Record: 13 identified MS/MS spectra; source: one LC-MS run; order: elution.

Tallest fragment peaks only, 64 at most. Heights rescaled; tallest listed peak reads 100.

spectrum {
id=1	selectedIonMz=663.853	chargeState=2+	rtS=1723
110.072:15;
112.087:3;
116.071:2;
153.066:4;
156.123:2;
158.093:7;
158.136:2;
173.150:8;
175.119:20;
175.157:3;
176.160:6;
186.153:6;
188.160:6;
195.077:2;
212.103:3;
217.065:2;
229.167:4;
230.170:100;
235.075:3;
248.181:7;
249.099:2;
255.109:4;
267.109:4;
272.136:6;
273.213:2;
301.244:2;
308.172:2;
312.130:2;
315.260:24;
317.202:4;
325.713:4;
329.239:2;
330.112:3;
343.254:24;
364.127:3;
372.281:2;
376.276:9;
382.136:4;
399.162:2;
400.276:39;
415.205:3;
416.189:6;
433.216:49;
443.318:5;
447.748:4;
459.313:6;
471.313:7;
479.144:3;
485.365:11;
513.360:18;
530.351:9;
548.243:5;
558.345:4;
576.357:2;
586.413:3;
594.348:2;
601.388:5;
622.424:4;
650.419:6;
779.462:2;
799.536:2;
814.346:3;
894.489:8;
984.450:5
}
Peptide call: (tmt)-LGIHEDSGNR
Probability correct: 99%
Modifications: a TMT 6/10/11-plex tag on the N-terminus; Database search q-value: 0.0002; Observed mass: 1325.691 Da
Assigned peaks: 230.17 -> intact tag, 433.22 -> y4, 400.28 -> b2, 343.25 -> b1, 315.26 -> a1, 175.12 -> y1, 513.36 -> b3, 110.07 -> imm(H), 485.37 -> a3, 894.49 -> b6, 158.09 -> y1-NH3, 650.42 -> b4, 416.19 -> y4-NH3, 272.14 -> y2-NH3, 548.24 -> y5, 984.45 -> y9, 447.75 -> b6²⁺, 382.14 -> int(HED), 622.42 -> a4, 267.11 -> int(HE), 415.21 -> y4-H2O, 814.35 -> y7, 364.13 -> int(HED-H2O), 112.09 -> imm(R-NH3), 779.46 -> b5, 372.28 -> a2, 249.10 -> int(HE-H2O), 399.16 -> y7-NH3²⁺, 308.17 -> int(GIH)

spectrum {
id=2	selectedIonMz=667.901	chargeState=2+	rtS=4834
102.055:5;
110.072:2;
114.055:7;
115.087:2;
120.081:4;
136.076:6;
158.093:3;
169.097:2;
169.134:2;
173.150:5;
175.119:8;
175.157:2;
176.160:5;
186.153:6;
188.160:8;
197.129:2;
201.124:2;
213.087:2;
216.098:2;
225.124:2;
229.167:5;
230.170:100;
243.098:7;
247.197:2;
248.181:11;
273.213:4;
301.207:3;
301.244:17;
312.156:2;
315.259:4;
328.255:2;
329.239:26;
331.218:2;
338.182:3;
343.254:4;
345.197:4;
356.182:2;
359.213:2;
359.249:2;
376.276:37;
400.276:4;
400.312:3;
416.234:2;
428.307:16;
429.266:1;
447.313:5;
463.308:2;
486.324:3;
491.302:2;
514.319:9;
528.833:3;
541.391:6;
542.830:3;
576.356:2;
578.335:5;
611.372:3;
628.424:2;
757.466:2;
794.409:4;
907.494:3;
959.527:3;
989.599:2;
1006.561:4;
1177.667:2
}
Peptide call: (tmt)-VVLSESDK(tmt)
Probability correct: 99%
Modifications: a TMT 6/10/11-plex tag on the N-terminus and a TMT 6/10/11-plex tag on K8; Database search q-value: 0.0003; Observed mass: 1333.787 Da
Assigned peaks: 230.17 -> intact tag, 376.28 -> y1, 329.24 -> b1, 301.24 -> a1, 428.31 -> b2, 541.39 -> b3, 578.34 -> y3, 102.06 -> imm(E), 794.41 -> y5, 1006.56 -> y7, 400.31 -> a2, 907.49 -> y6, 959.53 -> b7, 628.42 -> b4, 757.47 -> b5, 359.25 -> y1-NH3, 491.30 -> y2

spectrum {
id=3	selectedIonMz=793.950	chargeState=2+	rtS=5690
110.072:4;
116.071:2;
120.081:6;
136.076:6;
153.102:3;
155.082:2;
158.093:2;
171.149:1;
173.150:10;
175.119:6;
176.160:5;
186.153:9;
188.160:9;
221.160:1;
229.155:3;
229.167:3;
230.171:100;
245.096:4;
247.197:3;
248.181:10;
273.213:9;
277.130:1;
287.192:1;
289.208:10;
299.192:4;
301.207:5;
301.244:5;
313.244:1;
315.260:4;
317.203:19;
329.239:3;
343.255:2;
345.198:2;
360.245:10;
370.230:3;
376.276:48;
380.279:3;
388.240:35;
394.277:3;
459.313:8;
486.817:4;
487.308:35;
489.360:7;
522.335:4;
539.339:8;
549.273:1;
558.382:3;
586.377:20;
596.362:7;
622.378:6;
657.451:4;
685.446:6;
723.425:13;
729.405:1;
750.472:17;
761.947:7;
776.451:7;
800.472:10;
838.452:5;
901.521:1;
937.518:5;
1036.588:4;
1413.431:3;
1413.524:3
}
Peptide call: (tmt)-SAVVVDTM(ox)YK(tmt)
Probability correct: 99%
Modifications: a TMT 6/10/11-plex tag on the N-terminus, oxidation on M8 and a TMT 6/10/11-plex tag on K10; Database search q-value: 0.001; Observed mass: 1585.885 Da
Assigned peaks: 230.17 -> intact tag, 376.28 -> y1, 487.31 -> b3, 388.24 -> b2, 586.38 -> b4, 317.20 -> b1, 723.43 -> y4-CH4SO, 800.47 -> b6, 360.25 -> a2, 289.21 -> a1, 539.34 -> y2, 459.31 -> a3, 761.95 -> precursor-CH4SO²⁺, 622.38 -> y3-CH4SO, 136.08 -> imm(Y), 685.45 -> b5, 937.52 -> y6-CH4SO, 838.45 -> y5-CH4SO, 1036.59 -> y7-CH4SO, 657.45 -> a5, 370.23 -> b2-H2O, 558.38 -> a4, 901.52 -> b7

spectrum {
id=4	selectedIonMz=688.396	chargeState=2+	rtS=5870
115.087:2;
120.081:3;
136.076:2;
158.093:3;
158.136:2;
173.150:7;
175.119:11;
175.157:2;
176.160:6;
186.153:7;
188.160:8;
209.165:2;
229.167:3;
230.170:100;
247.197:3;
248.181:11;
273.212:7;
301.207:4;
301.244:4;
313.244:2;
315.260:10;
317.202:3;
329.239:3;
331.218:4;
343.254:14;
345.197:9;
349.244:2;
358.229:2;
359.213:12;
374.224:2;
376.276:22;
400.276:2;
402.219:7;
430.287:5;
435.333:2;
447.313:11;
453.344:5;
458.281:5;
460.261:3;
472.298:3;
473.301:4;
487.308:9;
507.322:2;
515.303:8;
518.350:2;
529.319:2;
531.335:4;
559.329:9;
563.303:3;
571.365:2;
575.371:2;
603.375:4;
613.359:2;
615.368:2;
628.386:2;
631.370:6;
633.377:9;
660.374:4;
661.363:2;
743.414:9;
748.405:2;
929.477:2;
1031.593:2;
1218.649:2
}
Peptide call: (tmt)-DGLLDGEAK(tmt)
Probability correct: 99%
Modifications: a TMT 6/10/11-plex tag on the N-terminus and a TMT 6/10/11-plex tag on K9; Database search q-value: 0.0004; Observed mass: 1374.777 Da
Assigned peaks: 230.17 -> intact tag, 376.28 -> y1, 447.31 -> y2, 743.41 -> b5, 487.31 -> a3, 633.38 -> y4, 345.20 -> b1, 559.33 -> y3-NH3, 515.30 -> b3, 402.22 -> b2, 430.29 -> y2-NH3, 317.20 -> a1, 628.39 -> b4, 929.48 -> b7, 748.41 -> y5, 615.37 -> y4-H2O, 374.22 -> a2, 1031.59 -> y8

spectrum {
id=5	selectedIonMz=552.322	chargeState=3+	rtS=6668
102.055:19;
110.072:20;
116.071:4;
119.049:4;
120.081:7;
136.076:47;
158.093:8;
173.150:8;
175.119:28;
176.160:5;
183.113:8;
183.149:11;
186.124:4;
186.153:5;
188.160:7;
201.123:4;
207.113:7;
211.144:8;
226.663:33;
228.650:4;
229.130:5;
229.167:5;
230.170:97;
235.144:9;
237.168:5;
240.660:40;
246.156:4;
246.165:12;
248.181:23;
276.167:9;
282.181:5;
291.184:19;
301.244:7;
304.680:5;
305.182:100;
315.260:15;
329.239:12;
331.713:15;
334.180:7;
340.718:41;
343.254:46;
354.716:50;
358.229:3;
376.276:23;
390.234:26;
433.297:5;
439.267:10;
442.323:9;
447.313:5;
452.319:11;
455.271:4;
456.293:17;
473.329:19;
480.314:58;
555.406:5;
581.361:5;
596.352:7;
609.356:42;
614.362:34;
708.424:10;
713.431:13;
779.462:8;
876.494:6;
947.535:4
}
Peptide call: (tmt)-LHEVAYVGTPLAR
Probability correct: 99%
Modifications: a TMT 6/10/11-plex tag on the N-terminus; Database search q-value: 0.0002; Observed mass: 1653.944 Da
Assigned peaks: 305.18 -> b3²⁺, 230.17 -> intact tag, 480.31 -> b2, 354.72 -> b4²⁺, 136.08 -> imm(Y), 343.25 -> b1, 609.36 -> b3, 240.66 -> b2²⁺, 614.36 -> y6, 175.12 -> y1, 390.23 -> b5²⁺, 110.07 -> imm(H), 102.06 -> imm(E), 456.29 -> y4, 315.26 -> a1, 713.43 -> y7, 183.15 -> int(PL-CO), 452.32 -> a2, 708.42 -> b4, 439.27 -> y4-NH3, 158.09 -> y1-NH3, 211.14 -> int(PL), 779.46 -> b5, 596.35 -> y6-H2O, 876.49 -> y8, 282.18 -> int(PLA), 229.13 -> y2-NH3, 581.36 -> a3, 246.16 -> y2, 228.65 -> y4²⁺, 947.54 -> y9

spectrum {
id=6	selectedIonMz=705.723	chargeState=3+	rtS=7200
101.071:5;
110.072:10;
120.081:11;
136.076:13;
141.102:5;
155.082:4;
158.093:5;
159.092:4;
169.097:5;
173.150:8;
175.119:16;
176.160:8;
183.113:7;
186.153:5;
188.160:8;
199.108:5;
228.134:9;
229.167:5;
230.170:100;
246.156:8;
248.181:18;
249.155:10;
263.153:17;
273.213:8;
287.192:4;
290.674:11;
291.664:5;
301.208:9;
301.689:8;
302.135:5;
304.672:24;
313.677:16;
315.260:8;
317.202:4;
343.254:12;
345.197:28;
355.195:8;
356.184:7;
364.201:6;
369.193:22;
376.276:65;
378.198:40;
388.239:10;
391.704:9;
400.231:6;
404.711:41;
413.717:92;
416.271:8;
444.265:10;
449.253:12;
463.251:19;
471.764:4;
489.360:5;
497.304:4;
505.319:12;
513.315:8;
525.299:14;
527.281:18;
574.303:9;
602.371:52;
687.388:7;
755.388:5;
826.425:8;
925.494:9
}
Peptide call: (tmt)-TGHTEAVQVVFDPEK(tmt)
Probability correct: 99%
Modifications: a TMT 6/10/11-plex tag on the N-terminus and a TMT 6/10/11-plex tag on K15; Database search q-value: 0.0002; Observed mass: 2114.147 Da
Assigned peaks: 230.17 -> intact tag, 413.72 -> b6²⁺, 376.28 -> y1, 602.37 -> y3, 404.71 -> b6-H2O²⁺, 378.20 -> b5²⁺, 304.67 -> b4-H2O²⁺, 369.19 -> b5-H2O²⁺, 463.25 -> b7²⁺, 527.28 -> b8²⁺, 263.15 -> b3²⁺, 313.68 -> b4²⁺, 525.30 -> b3, 505.32 -> y2, 120.08 -> imm(F), 110.07 -> imm(H), 388.24 -> b2, 228.13 -> int(VQ), 925.49 -> b7, 826.43 -> b6, 301.69 -> y3²⁺, 302.14 -> int(TEA), 101.07 -> imm(Q), 755.39 -> b5, 497.30 -> a3

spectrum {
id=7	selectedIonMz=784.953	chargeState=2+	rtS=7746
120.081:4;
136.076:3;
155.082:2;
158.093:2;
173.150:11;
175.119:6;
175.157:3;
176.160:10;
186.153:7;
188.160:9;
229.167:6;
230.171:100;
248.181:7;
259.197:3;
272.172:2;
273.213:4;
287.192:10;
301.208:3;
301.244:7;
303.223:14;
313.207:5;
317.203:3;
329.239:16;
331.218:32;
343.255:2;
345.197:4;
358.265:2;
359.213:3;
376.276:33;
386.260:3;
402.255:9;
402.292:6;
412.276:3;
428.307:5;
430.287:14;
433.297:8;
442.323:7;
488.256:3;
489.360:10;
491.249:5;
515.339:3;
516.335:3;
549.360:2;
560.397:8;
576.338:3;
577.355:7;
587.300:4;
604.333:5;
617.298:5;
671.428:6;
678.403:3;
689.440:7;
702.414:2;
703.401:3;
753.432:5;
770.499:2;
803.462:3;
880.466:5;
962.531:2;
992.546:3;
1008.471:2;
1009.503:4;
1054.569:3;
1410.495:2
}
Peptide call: (tmt)-TVFTSDEALK(tmt)
Probability correct: 99%
Modifications: a TMT 6/10/11-plex tag on the N-terminus and a TMT 6/10/11-plex tag on K10; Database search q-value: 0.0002; Observed mass: 1567.891 Da
Assigned peaks: 230.17 -> intact tag, 376.28 -> y1, 331.22 -> b1, 430.29 -> b2, 303.22 -> a1, 489.36 -> y2, 560.40 -> y3, 689.44 -> y4, 577.36 -> b3, 671.43 -> y4-H2O, 402.29 -> a2, 880.47 -> b6, 120.08 -> imm(F), 1009.50 -> b7, 678.40 -> b4, 412.28 -> b2-H2O, 992.55 -> y7, 358.27 -> y1-H2O, 549.36 -> a3

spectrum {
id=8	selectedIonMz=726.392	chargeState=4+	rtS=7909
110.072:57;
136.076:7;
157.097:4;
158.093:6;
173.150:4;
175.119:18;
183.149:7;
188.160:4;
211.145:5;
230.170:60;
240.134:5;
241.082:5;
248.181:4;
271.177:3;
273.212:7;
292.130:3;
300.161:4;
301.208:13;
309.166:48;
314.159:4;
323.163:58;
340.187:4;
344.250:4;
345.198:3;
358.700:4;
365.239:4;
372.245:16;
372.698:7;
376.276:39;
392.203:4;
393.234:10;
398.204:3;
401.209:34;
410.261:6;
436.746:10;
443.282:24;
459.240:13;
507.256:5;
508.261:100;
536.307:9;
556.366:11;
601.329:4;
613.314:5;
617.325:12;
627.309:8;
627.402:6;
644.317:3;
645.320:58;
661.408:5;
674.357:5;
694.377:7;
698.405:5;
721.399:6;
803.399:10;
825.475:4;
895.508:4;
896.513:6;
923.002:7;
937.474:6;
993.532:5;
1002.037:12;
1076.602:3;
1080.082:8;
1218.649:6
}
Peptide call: (tmt)-YDHVGVGTGTVVNRPAISEYQAAIR
Probability correct: 90%
Modifications: a TMT 6/10/11-plex tag on the N-terminus; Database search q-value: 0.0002; Observed mass: 2901.539 Da
Assigned peaks: 508.26 -> b2, 230.17 -> intact tag, 323.16 -> b3²⁺, 645.32 -> b3, 110.07 -> imm(H), 401.21 -> b5²⁺, 175.12 -> y1, 1002.04 -> y19²⁺, 617.33 -> a3, 393.23 -> b1, 627.31 -> b3-H2O, 1080.08 -> y21²⁺, 372.70 -> b4²⁺, 923.00 -> y17²⁺, 136.08 -> imm(Y), 721.40 -> y6, 1218.65 -> y11, 937.47 -> y8, 158.09 -> y1-NH3, 993.53 -> y19-NH3²⁺, 365.24 -> a1, 392.20 -> b5-H2O²⁺, 157.10 -> int(VG), 314.16 -> b3-H2O²⁺, 292.13 -> int(YQ), 271.18 -> y2-NH3

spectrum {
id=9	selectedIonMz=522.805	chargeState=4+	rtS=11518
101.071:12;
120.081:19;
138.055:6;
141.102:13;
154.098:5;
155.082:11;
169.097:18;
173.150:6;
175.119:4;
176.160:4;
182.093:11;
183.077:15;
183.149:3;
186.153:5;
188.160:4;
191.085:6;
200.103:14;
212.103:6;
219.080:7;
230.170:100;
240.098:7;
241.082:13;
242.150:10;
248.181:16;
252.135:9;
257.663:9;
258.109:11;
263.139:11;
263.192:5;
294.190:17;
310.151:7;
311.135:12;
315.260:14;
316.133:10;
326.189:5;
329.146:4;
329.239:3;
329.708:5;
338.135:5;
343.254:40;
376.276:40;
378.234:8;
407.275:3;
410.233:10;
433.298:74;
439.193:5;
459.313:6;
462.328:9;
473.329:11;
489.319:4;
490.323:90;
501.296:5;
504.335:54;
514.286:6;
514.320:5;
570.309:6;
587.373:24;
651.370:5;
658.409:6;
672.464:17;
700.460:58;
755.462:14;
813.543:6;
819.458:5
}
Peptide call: (tmt)-LFPLIQAQEPAM(ox)AGK(tmt)
Probability correct: 99%
Modifications: a TMT 6/10/11-plex tag on the N-terminus, oxidation on M12 and a TMT 6/10/11-plex tag on K15; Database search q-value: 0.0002; Observed mass: 2087.191 Da
Assigned peaks: 230.17 -> intact tag, 490.32 -> b2, 433.30 -> y2, 700.46 -> b4, 504.34 -> y3, 343.25 -> b1, 376.28 -> y1, 587.37 -> b3, 120.08 -> imm(F), 169.10 -> int(PA), 294.19 -> y4-CH4SO²⁺, 672.46 -> a4, 315.26 -> a1, 755.46 -> y6-CH4SO, 200.10 -> int(QA), 141.10 -> int(PA-CO), 311.14 -> int(AQE-H2O), 101.07 -> imm(Q), 258.11 -> int(QE), 410.23 -> y6²⁺, 242.15 -> int(IQ), 316.13 -> int(PAM(ox)), 462.33 -> a2, 378.23 -> y6-CH4SO²⁺, 240.10 -> int(QE-H2O), 219.08 -> int(AM(ox)), 813.54 -> b5, 191.09 -> int(AM(ox)-CO), 658.41 -> y5-CH4SO, 651.37 -> y4, 326.19 -> y4²⁺, 819.46 -> y6, 329.15 -> int(AQE)

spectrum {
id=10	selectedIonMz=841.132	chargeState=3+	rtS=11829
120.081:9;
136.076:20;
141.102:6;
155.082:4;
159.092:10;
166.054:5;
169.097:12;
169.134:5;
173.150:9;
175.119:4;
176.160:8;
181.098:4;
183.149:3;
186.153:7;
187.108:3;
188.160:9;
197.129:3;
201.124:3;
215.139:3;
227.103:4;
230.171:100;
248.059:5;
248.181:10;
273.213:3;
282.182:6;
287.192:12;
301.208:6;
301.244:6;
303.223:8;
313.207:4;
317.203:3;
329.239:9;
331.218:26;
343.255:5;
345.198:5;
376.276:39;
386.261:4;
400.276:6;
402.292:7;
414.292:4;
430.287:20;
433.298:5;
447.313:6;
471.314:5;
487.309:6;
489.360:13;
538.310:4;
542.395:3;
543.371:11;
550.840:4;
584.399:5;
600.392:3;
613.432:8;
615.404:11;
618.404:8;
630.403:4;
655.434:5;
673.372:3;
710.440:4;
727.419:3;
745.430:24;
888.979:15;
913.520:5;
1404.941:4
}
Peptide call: (tmt)-TVLSDPALYQEWRDELK(tmt)
Probability correct: 99%
Modifications: a TMT 6/10/11-plex tag on the N-terminus and a TMT 6/10/11-plex tag on K17; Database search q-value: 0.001; Observed mass: 2520.374 Da
Assigned peaks: 230.17 -> intact tag, 376.28 -> y1, 331.22 -> b1, 745.43 -> b5, 136.08 -> imm(Y), 430.29 -> b2, 888.98 -> y12²⁺, 489.36 -> y2, 543.37 -> b3, 159.09 -> imm(W), 618.40 -> y3, 303.22 -> a1, 402.29 -> a2, 282.18 -> int(PAL), 913.52 -> b7, 538.31 -> y6²⁺, 630.40 -> b4, 727.42 -> b5-H2O, 600.39 -> y3-H2O

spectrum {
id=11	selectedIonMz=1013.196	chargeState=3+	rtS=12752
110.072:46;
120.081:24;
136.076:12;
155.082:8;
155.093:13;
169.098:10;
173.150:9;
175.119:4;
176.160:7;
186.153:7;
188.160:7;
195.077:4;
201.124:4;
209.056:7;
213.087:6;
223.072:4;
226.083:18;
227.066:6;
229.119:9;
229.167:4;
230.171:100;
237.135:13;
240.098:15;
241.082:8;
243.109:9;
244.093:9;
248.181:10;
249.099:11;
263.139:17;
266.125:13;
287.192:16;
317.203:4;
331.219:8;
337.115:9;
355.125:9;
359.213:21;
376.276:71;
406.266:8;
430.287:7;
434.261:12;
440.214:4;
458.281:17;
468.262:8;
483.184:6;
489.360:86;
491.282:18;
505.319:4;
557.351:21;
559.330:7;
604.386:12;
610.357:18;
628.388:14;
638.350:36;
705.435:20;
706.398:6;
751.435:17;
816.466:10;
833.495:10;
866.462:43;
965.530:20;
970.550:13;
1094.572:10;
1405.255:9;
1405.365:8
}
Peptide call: (tmt)-GFGFIDVENQEQDLFVHQTDIK(tmt)
Probability correct: 99%
Modifications: a TMT 6/10/11-plex tag on the N-terminus and a TMT 6/10/11-plex tag on K22; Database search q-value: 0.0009; Observed mass: 3036.566 Da
Assigned peaks: 230.17 -> intact tag, 489.36 -> y2, 376.28 -> y1, 110.07 -> imm(H), 866.46 -> b6, 638.35 -> b4, 120.08 -> imm(F), 705.44 -> y4, 965.53 -> b7, 610.36 -> a4, 491.28 -> b3, 226.08 -> int(EN-H2O), 751.44 -> b5, 287.19 -> b1, 266.13 -> int(HQ), 970.55 -> y6, 237.14 -> int(VH), 604.39 -> y3, 434.26 -> b2, 816.47 -> y5-NH3, 833.50 -> y5, 1094.57 -> b8, 229.12 -> int(ID), 243.11 -> int(NQ), 244.09 -> int(EN), 406.27 -> a2, 201.12 -> int(ID-CO)

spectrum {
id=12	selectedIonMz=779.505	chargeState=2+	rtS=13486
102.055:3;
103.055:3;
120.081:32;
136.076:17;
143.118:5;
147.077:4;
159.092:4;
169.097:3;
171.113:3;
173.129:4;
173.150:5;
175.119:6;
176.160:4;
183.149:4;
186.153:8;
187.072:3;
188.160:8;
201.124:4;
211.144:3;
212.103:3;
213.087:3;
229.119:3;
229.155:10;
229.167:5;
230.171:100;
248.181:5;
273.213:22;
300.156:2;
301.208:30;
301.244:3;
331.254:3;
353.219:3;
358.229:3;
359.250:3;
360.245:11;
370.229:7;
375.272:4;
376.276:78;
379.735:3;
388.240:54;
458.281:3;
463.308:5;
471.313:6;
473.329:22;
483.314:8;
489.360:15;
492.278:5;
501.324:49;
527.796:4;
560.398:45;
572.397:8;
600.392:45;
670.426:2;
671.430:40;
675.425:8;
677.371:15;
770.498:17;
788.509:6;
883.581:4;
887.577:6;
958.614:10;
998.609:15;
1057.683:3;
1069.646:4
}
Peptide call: (tmt)-ASLVAVIDAIK(tmt)
Probability correct: 99%
Modifications: a TMT 6/10/11-plex tag on the N-terminus and a TMT 6/10/11-plex tag on K11; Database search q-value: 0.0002; Observed mass: 1556.995 Da
Assigned peaks: 230.17 -> intact tag, 376.28 -> y1, 388.24 -> b2, 501.32 -> b3, 560.40 -> y3, 600.39 -> b4, 671.43 -> b5, 301.21 -> b1, 473.33 -> a3, 273.21 -> a1, 770.50 -> b6, 998.61 -> b8, 489.36 -> y2, 360.25 -> a2, 958.61 -> y7, 483.31 -> b3-H2O, 572.40 -> a4, 675.43 -> y4, 370.23 -> b2-H2O, 788.51 -> y5, 887.58 -> y6, 143.12 -> int(VA-CO), 883.58 -> b7, 201.12 -> int(SL), 173.13 -> int(SL-CO), 1069.65 -> b9, 229.12 -> int(ID), 1057.68 -> y8, 187.07 -> int(DA), 171.11 -> int(VA), 359.25 -> y1-NH3, 300.16 -> int(IDA)

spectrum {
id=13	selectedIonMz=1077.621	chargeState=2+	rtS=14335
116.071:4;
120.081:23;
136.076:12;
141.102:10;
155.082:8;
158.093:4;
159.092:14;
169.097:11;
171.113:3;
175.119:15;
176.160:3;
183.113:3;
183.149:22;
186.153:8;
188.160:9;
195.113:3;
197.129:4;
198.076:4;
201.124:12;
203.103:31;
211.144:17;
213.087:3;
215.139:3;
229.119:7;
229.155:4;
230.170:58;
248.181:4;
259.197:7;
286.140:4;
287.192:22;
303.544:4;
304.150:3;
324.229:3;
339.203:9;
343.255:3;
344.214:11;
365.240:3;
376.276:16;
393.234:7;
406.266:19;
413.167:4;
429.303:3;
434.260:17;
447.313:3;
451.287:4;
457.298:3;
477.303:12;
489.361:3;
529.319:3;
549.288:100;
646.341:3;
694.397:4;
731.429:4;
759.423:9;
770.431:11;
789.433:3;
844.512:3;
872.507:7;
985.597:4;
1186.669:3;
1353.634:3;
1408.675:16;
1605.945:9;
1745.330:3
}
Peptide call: (tmt)-GFDPLLLSNVVPIQWAR
Probability correct: 99%
Modifications: a TMT 6/10/11-plex tag on the N-terminus; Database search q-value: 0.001; Observed mass: 2153.227 Da
Assigned peaks: 549.29 -> b3, 230.17 -> intact tag, 120.08 -> imm(F), 287.19 -> b1, 183.15 -> int(PL-CO), 406.27 -> a2, 434.26 -> b2, 211.14 -> int(PL), 175.12 -> y1, 159.09 -> imm(W), 201.12 -> int(LS), 770.43 -> y6, 1605.95 -> y14, 759.42 -> b5, 339.20 -> int(PIQ), 259.20 -> a1, 872.51 -> b6, 197.13 -> int(VP), 158.09 -> y1-NH3, 731.43 -> a5, 985.60 -> b7, 646.34 -> b4, 324.23 -> int(PLL), 213.09 -> int(DP), 183.11 -> int(LS-H2O), 1186.67 -> b9, 844.51 -> a6

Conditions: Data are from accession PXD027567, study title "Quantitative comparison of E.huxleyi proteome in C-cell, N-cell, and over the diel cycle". Sample: Emiliania huxleyi. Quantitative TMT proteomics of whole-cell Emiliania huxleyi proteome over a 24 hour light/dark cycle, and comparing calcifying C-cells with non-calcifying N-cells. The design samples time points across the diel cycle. Proteins were cut into peptides with trypsin. Peptides were fragmented with HCD and the spectra were recorded on Q Exactive HF.